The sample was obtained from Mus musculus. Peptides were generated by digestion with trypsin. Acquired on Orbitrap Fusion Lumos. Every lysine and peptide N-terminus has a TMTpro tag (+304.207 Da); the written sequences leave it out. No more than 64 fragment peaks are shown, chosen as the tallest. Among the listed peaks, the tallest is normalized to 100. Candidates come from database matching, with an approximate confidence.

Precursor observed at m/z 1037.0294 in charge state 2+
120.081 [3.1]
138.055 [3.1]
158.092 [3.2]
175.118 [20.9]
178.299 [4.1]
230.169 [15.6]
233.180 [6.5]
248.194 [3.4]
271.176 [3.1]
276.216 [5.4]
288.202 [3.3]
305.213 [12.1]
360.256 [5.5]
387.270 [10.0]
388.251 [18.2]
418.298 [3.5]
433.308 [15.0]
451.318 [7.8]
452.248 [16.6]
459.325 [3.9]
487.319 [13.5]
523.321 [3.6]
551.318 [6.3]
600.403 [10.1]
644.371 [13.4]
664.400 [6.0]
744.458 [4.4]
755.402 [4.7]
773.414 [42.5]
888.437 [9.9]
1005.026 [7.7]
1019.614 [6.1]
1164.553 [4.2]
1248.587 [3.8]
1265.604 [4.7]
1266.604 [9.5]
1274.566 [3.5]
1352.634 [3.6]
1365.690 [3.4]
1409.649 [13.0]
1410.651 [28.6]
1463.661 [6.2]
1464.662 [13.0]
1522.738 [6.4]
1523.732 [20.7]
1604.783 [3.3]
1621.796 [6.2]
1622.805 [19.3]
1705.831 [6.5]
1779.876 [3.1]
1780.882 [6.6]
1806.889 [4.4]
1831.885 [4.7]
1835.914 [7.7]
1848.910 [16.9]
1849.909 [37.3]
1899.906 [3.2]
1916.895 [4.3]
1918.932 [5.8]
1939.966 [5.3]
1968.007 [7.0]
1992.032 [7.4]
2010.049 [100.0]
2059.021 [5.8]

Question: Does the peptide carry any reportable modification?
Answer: Yes. Modification entry: oxidation on M1.

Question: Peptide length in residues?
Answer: A total of 15 residues.

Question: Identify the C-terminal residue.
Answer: Arginine (R).

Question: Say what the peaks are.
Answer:
773.414  y6
175.118  y1
452.248  b1
487.319  b2-64
644.371  y5
1409.649  y12
305.213  whole tag
600.403  b3-64
387.270  y3
888.437  y7
1005.026  precursor-64^2+
1522.738  y13
551.318  b2
1621.796  y14
664.400  b3
755.402  y6-18
1265.604  y10
744.458  b5-64
1164.553  y9
1248.587  y10-17
523.321  a2
1352.634  y11
1365.690  b10-64
1604.783  y14-17
288.202  y2
158.092  y1-17
120.081  imm F
271.176  y2-17

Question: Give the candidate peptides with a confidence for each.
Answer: M[+15.9949]VLGSTFEDEQEVIR
Estimated confidence: 99%

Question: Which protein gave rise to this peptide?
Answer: Cytochrome P450 20A1 (Cyp20a1, Q8BKE6), residues 179 to 193.

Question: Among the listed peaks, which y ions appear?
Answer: y1, y2, y3, y5, y6, y7, y9, y10, y11, y12, y13 and y14.

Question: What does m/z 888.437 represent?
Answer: Identity of m/z 888.437: y7 - the last 7 residues (DEQEVIR), charge 1+.